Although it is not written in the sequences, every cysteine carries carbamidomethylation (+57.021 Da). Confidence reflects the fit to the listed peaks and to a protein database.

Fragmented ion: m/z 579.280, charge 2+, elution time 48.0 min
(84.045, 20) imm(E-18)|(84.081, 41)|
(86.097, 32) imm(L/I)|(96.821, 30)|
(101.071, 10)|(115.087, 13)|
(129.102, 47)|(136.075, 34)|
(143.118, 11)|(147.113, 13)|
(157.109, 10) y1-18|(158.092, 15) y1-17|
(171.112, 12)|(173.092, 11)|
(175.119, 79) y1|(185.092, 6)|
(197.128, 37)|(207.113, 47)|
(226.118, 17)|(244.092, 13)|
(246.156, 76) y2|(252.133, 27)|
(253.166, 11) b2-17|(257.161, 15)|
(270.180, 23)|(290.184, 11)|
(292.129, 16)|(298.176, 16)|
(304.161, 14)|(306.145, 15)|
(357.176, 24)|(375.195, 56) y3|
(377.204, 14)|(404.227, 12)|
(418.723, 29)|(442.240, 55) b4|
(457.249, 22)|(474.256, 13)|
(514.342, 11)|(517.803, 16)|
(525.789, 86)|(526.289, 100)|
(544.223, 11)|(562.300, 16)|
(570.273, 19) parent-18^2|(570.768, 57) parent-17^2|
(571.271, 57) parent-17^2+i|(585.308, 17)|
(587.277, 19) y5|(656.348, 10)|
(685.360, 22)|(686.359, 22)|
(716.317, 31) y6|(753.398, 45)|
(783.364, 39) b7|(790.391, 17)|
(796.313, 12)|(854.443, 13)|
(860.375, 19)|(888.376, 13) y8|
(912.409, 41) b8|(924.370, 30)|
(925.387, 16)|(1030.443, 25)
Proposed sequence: RLGDEPDEAR 99%
Modified residues: none
Formula: C46H76N16O19
Bonds covered: 6 of 9
Stretches of unproven order: R1-L2, G3-D4, P6-D7

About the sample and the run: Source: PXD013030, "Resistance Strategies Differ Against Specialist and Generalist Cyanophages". Conditions of this sample: organism: Synechococcus; treatment: uninfected. The digestion used trypsin. Fragmentation: HCD; instrument: Q Exactive.